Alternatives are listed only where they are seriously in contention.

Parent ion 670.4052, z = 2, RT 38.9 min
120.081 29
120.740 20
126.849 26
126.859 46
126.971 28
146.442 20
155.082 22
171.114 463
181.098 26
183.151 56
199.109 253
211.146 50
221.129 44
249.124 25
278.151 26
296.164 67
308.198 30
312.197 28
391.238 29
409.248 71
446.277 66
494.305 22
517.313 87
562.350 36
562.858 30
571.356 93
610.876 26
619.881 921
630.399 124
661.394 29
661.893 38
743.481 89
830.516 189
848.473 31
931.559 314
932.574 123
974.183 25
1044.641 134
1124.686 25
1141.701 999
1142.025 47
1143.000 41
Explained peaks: 446.277 [y4] | 517.313 [y5] | 630.399 [y6] | 743.481 [y7] | 830.516 [y8] | 931.559 [y9] | 1044.641 [y10] | 1141.701 [y11] | 571.356 [y11²⁺] | 619.881 [y12²⁺] | 199.109 [b2] | 296.164 [b3] | 409.248 [b4] | 1124.686 [y11-NH3] | 562.350 [y11-H2O²⁺] | 610.876 [y12-H2O²⁺] | 181.098 [b2-H2O] | 278.151 [b3-H2O] | 391.238 [b4-H2O] | 171.114 [a2] | 661.394 [p-H2O²⁺] | 661.893 [p-NH3²⁺] | 183.151 [int(PL-CO)] | 211.146 [int(PL)] | 308.198 [int(PPL)] | 312.197 [int(PLT)]
Plausible peptides:
  TPPLTSILAGITR, 0.99
Formula: C60H106N16O18 | Bond coverage: 9 of 12 | Protein: Branched-chain-amino-acid aminotransferase (ilvE, A0A4P6HRL7) | Protein positions: 210-222 | Order not shown by the fragments: G10-R13

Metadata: Sample conditions: material: cells; genotype: wild type; treatment: electron donor: ethanol; dose: 20 mM; medium: sulfate basal medium with cobalt and vitamin B12; time: mid-exponential phase. Protein cleavage by trypsin. Spectra from Orbitrap Exploris 480, fragmentation method HCD.